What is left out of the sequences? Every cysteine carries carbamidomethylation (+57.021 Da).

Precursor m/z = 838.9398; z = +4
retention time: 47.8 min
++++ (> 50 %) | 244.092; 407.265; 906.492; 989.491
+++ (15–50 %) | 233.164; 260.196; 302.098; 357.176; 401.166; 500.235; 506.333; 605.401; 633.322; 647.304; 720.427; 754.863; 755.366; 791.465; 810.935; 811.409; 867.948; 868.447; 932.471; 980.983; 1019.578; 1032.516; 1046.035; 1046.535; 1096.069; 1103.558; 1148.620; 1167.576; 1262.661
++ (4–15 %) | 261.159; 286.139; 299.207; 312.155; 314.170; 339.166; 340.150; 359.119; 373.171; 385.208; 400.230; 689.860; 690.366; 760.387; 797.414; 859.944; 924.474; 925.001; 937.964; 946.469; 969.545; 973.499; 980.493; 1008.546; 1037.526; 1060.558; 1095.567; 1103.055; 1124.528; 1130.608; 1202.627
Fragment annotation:
260.196 y2 +IK
407.265 y3 +F
506.333 y4 +V
605.401 y5 +V
720.427 y6 +D
791.465 y7 +A
906.492 y8 +D
1019.578 y9 +I
1148.620 y10 +E
1262.661 y11 +N
244.092 b2 +NE
359.119 b3 +D
1032.516 b9
754.863 b15 2+
811.409 b16 2+ +L
867.948 b17 2+ +I
932.471 b18 2+ +E
989.491 b19 2+ +N
1046.035 b20 2+ +L
1103.055 b21 2+ +N
1167.576 b22 2+ +E
1130.608 y10-H2O
980.493 b19-H2O 2+
980.983 b19-NH3 2+
1037.526 b20-NH3 2+
233.164 LF-CO internal
261.159 LF internal
286.139 ADV internal
302.098 EDG internal
314.170 DVV internal
339.166 IEN-H2O internal
357.176 IEN internal
373.171 DGSL internal
385.208 ADVV internal
401.166 DADV internal
755.366 b15 2+ isotope
868.447 b17 2+ isotope
1046.535 b20 2+ isotope
1103.558 b21 2+ isotope
Top candidate: NEDGSLLFRPGGHGALIENLNEIDADVVFIK - very high
Modifications: none
Theoretical neutral mass: 3351.7099 Da
Precursor neutral mass: 3351.730 Da
Stretches of unproven order: N1-E2, G4-R9, P10-A15, I30-K31

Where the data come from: Cleavage enzyme: trypsin. Fragment spectra were generated by HCD and measured on Q Exactive.